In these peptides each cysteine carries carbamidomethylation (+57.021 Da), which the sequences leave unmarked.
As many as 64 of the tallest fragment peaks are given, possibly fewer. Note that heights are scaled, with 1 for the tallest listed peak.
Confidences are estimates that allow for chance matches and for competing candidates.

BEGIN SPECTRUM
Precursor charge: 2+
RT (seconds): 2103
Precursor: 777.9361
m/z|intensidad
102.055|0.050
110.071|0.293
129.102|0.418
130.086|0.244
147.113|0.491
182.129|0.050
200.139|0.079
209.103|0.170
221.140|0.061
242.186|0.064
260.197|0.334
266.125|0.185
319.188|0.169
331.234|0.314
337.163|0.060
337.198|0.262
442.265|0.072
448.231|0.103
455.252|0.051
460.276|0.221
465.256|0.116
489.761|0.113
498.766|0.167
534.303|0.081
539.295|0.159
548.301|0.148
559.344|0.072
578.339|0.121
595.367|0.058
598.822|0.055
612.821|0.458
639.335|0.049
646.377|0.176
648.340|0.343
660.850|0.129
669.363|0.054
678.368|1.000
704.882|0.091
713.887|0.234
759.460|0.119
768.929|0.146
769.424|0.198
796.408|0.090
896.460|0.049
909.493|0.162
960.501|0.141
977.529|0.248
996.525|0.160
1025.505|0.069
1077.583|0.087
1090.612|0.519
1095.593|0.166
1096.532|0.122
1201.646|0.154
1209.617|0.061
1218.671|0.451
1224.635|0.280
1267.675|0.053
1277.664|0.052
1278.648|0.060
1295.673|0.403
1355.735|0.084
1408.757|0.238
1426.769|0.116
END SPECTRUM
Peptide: KAHQLW(+31.99)LSVEALK (highly likely, 90%)
Modifications: dioxidation on W6
Precursor error: +0.7 ppm
Source protein: MICOS complex subunit MIC60 (IMMT, Q16891)
Protein positions: 565-577
Protein's organism: Homo sapiens
Measured neutral mass: 1553.858 Da
Explained peaks: 147.113 -> y1; 260.197 -> y2; 331.234 -> y3; 460.276 -> y4; 559.344 -> y5; 646.377 -> y6; 759.460 -> y7; 977.529 -> y8; 1090.612 -> y9; 1218.671 -> y10; 1355.735 -> y11; 678.368 -> y11^2; 1426.769 -> y12; 713.887 -> y12^2; 200.139 -> b2; 337.198 -> b3; 465.256 -> b4; 578.339 -> b5; 796.408 -> b6; 909.493 -> b7; 455.252 -> b7^2; 996.525 -> b8; 498.766 -> b8^2; 1095.593 -> b9; 548.301 -> b9^2; 1224.635 -> b10; 612.821 -> b10^2; 1295.673 -> b11; 648.340 -> b11^2; 1408.757 -> b12; 704.882 -> b12^2; 129.102 -> y1-H2O; 130.086 -> y1-NH3; 242.186 -> y2-H2O; 442.265 -> y4-H2O; 960.501 -> y8-NH3; 1201.646 -> y10-NH3; 669.363 -> y11-H2O^2; 182.129 -> b2-H2O; 319.188 -> b3-H2O; 448.231 -> b4-NH3; 489.761 -> b8-H2O^2; 1077.583 -> b9-H2O; 539.295 -> b9-H2O^2; 1277.664 -> b11-H2O; 1278.648 -> b11-NH3; 639.335 -> b11-H2O^2; 1267.675 -> a11; 768.929 -> p-H2O^2; 769.424 -> p-NH3^2; 209.103 -> int(AH); 266.125 -> int(HQ); 337.163 -> int(AHQ); 102.055 -> E immonium; 110.071 -> H immonium

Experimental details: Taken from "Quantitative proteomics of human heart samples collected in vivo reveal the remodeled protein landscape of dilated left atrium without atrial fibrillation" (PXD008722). The sample material stems from Homo sapiens. The enzyme used for digestion was trypsin. Acquisition: HCD on Q Exactive.